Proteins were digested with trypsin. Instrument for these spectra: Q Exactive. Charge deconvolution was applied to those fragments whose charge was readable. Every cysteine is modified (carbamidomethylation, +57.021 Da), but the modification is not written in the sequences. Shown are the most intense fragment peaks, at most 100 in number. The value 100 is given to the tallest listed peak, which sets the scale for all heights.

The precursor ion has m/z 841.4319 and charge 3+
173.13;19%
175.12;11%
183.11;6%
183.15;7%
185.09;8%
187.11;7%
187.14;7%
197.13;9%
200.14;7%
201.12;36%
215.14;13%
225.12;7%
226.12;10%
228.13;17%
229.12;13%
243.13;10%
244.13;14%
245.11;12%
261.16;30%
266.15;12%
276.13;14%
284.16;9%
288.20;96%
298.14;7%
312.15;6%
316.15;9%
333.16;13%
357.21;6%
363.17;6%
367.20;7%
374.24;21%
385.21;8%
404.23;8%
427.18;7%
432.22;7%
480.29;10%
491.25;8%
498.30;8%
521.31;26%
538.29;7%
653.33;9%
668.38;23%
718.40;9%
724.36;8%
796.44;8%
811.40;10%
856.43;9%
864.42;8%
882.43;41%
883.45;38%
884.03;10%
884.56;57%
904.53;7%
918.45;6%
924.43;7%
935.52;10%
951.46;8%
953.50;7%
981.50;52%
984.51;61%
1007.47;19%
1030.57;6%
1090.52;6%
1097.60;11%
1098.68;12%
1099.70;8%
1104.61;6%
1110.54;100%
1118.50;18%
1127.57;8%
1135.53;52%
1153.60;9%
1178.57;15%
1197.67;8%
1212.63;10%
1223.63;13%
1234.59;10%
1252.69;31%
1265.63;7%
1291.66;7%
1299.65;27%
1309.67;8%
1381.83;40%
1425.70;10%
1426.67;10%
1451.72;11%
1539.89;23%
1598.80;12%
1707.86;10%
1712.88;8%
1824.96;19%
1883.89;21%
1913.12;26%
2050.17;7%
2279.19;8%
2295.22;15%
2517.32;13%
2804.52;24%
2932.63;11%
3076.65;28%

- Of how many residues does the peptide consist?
  23 amino acid residues.

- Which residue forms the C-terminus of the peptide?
  That is lysine (K).

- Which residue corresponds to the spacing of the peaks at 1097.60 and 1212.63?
  Between the peaks lies a gap of 115.03, matching aspartate (D), for which the residue mass is 115.03.

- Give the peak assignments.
  187.11 -> b2 | 228.13 -> internal-GAV | 244.13 -> y2-NH3 | 261.16 -> y2 | 298.14 -> internal-LSD-H2O | 316.15 -> internal-LSD | 357.21 -> y3-NH3 | 363.17 -> internal-SQF | 374.24 -> y3 | 491.25 -> b10++ | 521.31 -> y4 | 538.29 -> b5 | 653.33 -> b6 | 668.38 -> y5 | 796.44 -> y6 | 811.40 -> b8 | 864.42 -> b9-H2O | 882.43 -> b9 | 883.45 -> y7 | 981.50 -> b10 | 984.51 -> y8 | 1097.60 -> y9 | 1110.54 -> b11 | 1212.63 -> y10 | 1223.63 -> b12 | 1299.65 -> y11 | 1425.70 -> b14

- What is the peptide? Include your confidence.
  SVTLHDTGAVELSDLTSQFFLNK (confidence 0.99)

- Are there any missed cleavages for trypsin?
  No, none.

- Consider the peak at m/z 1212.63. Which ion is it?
  That peak, m/z 1212.63, is y10: the last 10 residues (DLTSQFFLNK), charge 1+.

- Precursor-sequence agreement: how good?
  The computed m/z is 841.4306; the error is therefore +1.5 ppm.

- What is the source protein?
  E1 ubiquitin-activating enzyme (NEMVEDRAFT_v1g129964, A7SSG6), residues 51 to 73 (not unique: other genes encoding it, 1).